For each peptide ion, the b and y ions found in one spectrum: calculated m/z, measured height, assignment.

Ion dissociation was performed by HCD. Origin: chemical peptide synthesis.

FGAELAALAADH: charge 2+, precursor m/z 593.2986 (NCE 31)
m=668.3362;h=100 "y7"|m=205.0972;h=77 "b2"|m=597.2991;h=65 "y6"|m=156.0768;h=60 "y1"|m=413.1779;h=52 "y4"
m=781.4203;h=51 "y8"|m=276.1343;h=50 "b3"|m=342.1408;h=43 "y3"|m=526.2620;h=40 "y5"|m=405.1768;h=36 "b4"
m=271.1037;h=35 "y2"|m=910.4629;h=23 "y9"|m=1038.5215;h=18 "y11"|m=981.5000;h=10 "y10"|m=518.2609;h=9 "b5"
m=589.2980;h=6 "b6"|m=660.3351;h=5 "b7"|m=391.2138;h=2 "y8^2+"|m=773.4192;h=1 "b8"

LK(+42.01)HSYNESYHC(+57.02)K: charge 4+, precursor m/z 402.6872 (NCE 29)
m=444.2024;h=100 "y3"|m=307.1435;h=94 "y2"|m=694.2977;h=70 "y5"|m=498.8859;h=52 "y11^3+"|m=421.2558;h=43 "b3"
m=607.2657;h=42 "y4"|m=347.6525;h=24 "y5^2+"|m=222.6048;h=23 "y3^2+"|m=469.1953;h=22 "y7^2+"|m=823.3403;h=22 "y6"
m=211.1315;h=20 "b3^2+"|m=393.2007;h=19 "b6^2+"|m=442.1840;h=19 "y10^3+"|m=937.3832;h=16 "y7"|m=147.1128;h=14 "y1"
m=304.1365;h=14 "y4^2+"|m=662.7724;h=14 "y10^2+"|m=508.2878;h=12 "b4"|m=284.1969;h=11 "b2"|m=254.6475;h=10 "b4^2+"
m=550.7269;h=10 "y8^2+"|m=457.7220;h=6 "b7^2+"|m=594.2429;h=6 "y9^2+"|m=785.3940;h=6 "b6"|m=412.1738;h=4 "y6^2+"
m=671.3511;h=4 "b5"

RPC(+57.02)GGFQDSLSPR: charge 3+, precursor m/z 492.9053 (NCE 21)
m=674.3468;h=100 "y6"|m=359.2037;h=94 "y3"|m=402.1845;h=63 "b7^2+"|m=472.2878;h=60 "y4"|m=675.3032;h=59 "b6"
m=559.3198;h=56 "y5"|m=459.6980;h=55 "b8^2+"|m=503.2140;h=47 "b9^2+"|m=528.2347;h=46 "b5"|m=272.1717;h=18 "y2"
m=338.1552;h=17 "b6^2+"|m=803.3617;h=15 "b7"|m=401.7063;h=14 "y7^2+"|m=254.1611;h=12 "b2"|m=559.7560;h=12 "b10^2+"
m=802.4053;h=9 "y7"|m=918.3887;h=9 "b8"|m=1005.4207;h=9 "b9"|m=280.1635;h=8 "y5^2+"|m=414.1918;h=8 "b3"
m=603.2720;h=6 "b11^2+"|m=337.6770;h=5 "y6^2+"|m=264.6210;h=4 "b5^2+"|m=471.2133;h=4 "b4"|m=175.1190;h=3 "y1"
m=236.6475;h=3 "y4^2+"|m=475.2405;h=3 "y8^2+"|m=612.2773;h=2 "y11^2+"

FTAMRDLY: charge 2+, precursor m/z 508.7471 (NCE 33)
m=768.3709;h=100 "y6"|m=869.4186;h=45 "y7"|m=182.0812;h=21 "y1"|m=697.3338;h=20 "y5"|m=722.3290;h=12 "b6"
m=249.1234;h=10 "b2"|m=835.4131;h=7 "b7"|m=566.2933;h=6 "y4"|m=361.6682;h=1 "b6^2+"

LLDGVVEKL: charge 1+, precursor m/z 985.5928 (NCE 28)
m=498.2922;h=100 "b5"|m=488.3079;h=86 "y4"|m=644.3978;h=75 "y6"|m=597.3607;h=60 "b6"|m=726.4033;h=57 "b7"
m=260.1969;h=42 "y2"|m=389.2395;h=40 "y3"|m=854.4982;h=40 "b8"|m=399.2238;h=33 "b4"|m=759.4247;h=32 "y7"
m=872.5088;h=29 "y8"|m=342.2024;h=16 "b3"|m=227.1754;h=10 "b2"|m=587.3763;h=9 "y5"